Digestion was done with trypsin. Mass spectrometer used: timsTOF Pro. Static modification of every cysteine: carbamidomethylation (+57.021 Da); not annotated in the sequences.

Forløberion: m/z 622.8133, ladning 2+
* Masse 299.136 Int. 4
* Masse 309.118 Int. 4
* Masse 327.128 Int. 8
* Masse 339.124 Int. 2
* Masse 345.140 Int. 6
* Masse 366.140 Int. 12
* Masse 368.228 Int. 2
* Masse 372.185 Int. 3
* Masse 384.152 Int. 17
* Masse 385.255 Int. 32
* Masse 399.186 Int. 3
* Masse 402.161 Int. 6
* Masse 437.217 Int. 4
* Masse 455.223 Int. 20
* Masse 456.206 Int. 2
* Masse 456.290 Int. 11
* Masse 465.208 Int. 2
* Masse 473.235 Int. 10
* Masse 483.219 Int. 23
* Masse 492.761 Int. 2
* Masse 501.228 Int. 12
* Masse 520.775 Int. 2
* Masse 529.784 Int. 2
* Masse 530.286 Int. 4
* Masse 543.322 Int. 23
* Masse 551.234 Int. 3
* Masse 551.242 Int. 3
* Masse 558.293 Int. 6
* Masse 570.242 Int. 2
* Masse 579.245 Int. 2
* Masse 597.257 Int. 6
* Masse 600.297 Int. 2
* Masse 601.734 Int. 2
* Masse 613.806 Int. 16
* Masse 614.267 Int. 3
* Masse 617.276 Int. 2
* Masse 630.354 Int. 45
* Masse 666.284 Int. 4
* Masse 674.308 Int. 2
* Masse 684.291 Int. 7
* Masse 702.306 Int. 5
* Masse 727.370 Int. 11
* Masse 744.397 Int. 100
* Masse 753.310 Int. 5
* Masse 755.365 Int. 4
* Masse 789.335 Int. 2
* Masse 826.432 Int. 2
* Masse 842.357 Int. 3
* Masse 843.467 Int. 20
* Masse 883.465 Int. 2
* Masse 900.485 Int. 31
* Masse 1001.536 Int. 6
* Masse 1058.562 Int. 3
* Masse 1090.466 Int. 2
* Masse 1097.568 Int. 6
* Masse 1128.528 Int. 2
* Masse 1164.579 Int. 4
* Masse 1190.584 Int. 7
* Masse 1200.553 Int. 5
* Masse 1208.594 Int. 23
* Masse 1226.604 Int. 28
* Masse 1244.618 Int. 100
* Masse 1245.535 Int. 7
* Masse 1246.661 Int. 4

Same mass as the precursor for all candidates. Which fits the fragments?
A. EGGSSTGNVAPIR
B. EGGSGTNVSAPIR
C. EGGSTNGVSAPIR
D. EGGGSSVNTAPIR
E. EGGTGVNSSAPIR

It is E, EGGTGVNSSAPIR.

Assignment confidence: 0.99
Peak assignments:
327.13: b4-H2O
345.14: b4
368.23: y3-NH3
372.19: int(TGVN)
384.15: b5-H2O
385.26: y3
402.16: b5
456.29: y4
473.24: a6
483.22: b6-H2O
492.76: y10-NH3²⁺
501.23: b6
520.78: y11-H2O²⁺
529.78: y11²⁺
543.32: y5
558.29: y12²⁺
597.26: b7-H2O
613.81: prec-H2O²⁺
630.35: y6
674.31: a8
684.29: b8-H2O
702.31: b8
727.37: y7-NH3
744.40: y7
789.34: b9
826.43: y8-NH3
842.36: b10-H2O
843.47: y8
883.47: y9-NH3
900.49: y9
1001.54: y10
1058.56: y11
1097.57: y12-H2O
1244.62: prec